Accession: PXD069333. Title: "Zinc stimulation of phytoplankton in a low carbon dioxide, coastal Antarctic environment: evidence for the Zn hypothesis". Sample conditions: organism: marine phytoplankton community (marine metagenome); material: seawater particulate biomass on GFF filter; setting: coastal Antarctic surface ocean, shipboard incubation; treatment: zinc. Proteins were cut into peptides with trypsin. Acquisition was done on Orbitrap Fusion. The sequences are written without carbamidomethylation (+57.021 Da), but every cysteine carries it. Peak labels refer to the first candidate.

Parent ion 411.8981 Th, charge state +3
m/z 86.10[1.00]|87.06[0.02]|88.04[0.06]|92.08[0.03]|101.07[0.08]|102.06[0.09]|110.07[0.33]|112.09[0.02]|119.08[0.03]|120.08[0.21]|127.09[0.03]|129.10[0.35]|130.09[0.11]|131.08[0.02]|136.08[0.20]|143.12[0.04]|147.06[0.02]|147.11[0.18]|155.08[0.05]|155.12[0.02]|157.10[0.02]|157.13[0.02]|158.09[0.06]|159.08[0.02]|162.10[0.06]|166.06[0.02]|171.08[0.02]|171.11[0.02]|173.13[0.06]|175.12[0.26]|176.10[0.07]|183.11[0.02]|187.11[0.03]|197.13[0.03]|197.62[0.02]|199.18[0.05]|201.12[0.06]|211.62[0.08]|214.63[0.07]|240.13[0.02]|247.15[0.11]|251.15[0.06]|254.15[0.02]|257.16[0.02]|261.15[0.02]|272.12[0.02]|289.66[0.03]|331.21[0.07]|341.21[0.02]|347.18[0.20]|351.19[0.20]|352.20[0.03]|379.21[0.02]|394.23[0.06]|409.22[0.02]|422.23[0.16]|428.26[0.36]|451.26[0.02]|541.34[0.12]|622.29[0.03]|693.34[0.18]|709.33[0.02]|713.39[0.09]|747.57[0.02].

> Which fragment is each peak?
immonium L/I 86.10
immonium D 88.04
immonium H 110.07
immonium R-NH3 112.09
int(PG-CO) 127.09
int(VG-CO) 129.10
int(AV-CO) 143.12
int(PG) 155.08
int(VG) 157.10
y1-NH3 158.09
int(AV) 171.11
y1 175.12
b3 2+ 176.10
b4 2+ 211.62
y4 2+ 214.63
int(PGV) 254.15
y2-NH3 257.16
b5 2+ 261.15
int(VGD) 272.12
b6 2+ 289.66
y3 331.21
b7 2+ 347.18
b3 351.19
a4 394.23
b4 422.23
y4 428.26
y5 541.34
b7 693.34
y7 713.39

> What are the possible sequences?
RGHAVGDIPGVR 0.99